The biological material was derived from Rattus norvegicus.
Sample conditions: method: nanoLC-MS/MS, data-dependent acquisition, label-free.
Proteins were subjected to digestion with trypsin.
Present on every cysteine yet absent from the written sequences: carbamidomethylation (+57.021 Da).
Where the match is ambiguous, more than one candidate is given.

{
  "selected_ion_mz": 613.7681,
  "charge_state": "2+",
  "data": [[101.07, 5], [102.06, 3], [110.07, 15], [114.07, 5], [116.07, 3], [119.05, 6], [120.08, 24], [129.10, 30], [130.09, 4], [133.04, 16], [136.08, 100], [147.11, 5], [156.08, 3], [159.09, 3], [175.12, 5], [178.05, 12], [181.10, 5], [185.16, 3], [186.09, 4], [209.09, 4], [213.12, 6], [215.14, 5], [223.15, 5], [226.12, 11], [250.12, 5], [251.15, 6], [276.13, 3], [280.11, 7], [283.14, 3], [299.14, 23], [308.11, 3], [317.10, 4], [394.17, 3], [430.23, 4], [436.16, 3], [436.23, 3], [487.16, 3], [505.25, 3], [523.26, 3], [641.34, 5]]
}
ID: not identified